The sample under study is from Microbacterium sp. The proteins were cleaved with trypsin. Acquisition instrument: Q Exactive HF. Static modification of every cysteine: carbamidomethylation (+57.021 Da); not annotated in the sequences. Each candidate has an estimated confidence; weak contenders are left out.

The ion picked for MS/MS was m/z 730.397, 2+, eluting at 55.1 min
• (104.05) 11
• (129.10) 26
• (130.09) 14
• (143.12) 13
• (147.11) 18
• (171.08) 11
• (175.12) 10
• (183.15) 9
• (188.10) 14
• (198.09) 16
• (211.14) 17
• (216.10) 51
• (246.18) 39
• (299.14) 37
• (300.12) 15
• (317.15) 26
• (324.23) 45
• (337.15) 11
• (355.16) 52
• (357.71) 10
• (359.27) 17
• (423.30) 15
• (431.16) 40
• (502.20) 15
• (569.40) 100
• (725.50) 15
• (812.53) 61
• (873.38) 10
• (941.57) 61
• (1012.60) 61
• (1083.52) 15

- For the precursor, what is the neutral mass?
  It is 1458.779 Da, since (m/z − 1.00728) × 2 gives that value.

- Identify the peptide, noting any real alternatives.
  1. QSTMAESGVPIIVK | 99%

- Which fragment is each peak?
  y1 +K: 147.11
y2 +V: 246.18
y3 +I: 359.27
y5 +PI: 569.40
y7 +GV: 725.50
y8 +S: 812.53
y9 +E: 941.57
y10 +A: 1012.60
b2 +QS: 216.10
b3 +T: 317.15
y1-H2O: 129.10
y1-NH3: 130.09
b2-H2O: 198.09
b3-H2O: 299.14
b3-NH3: 300.12
b4-NH3: 431.16
b5-NH3: 502.20
b9-H2O: 873.38
b11-H2O: 1083.52
a2: 188.10
int PI-CO: 183.15
int PI: 211.14
int PII: 324.23
int VPII: 423.30
Imm-M: 104.05

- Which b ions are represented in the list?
  b2 and b3.

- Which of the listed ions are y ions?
  y1, y2, y3, y5, y7, y8, y9 and y10.

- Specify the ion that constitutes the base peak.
  The ion observed at m/z 569.40 is y5. It represents the last 5 residues (PIIVK), charge 1+.

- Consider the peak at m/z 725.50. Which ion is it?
  That's y7 at m/z 725.50, in other words the last 7 residues (GVPIIVK), charge 1+.